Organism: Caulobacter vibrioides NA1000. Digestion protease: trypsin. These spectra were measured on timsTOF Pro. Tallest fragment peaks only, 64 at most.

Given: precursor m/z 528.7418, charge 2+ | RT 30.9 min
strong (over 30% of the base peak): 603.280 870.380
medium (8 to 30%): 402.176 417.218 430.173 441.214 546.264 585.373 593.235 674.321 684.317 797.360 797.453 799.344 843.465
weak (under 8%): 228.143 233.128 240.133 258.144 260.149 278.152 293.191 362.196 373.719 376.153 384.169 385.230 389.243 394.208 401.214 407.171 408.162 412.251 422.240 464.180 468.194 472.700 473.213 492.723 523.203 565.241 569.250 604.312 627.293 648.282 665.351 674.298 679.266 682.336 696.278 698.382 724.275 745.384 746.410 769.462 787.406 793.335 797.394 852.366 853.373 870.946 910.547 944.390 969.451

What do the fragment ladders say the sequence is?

The precursor has m/z 528.7418 and charge 2+, which gives a neutral mass of 1055.469 Da.

y ions in order from the C-terminus, measured from water plus a proton (19.018):
y2 278.152: +259.134 = possibly K + M (order not shown)
y3 441.214: +163.062 = Y
y4 627.293: +186.079 = W
y5 684.317: +57.024 = G
y6 799.344: +115.027 = D
y7 870.380: +71.036 = A
y8 969.451: +99.071 = V
Intact peptide (MH+) less the final y ion: 87.03 = S

Partial sequence: SVADGWY{259.134}.

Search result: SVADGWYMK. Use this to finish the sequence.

The gap of 259.134 is MK, calculated 259.135.
The peptide's calculated mass is 1055.475 Da.

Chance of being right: 0.99
Labelled peaks:
  870.380 y7
  684.317 y5
  799.344 y6
  441.214 y3
  430.173 ADGW internal
  258.144 b3
  278.152 y2
  407.171 GWY internal
  240.133 b3-H2O
  853.373 y7-H2O isotope
  852.366 y7-H2O
  969.451 y8
  627.293 y4
Looks chimeric with: LRELEGVLAGEGQGR [z=3] - y4 417.218, y5 546.264, y6 603.280, y7 674.321, b6 698.382, y8 787.406, b7 797.453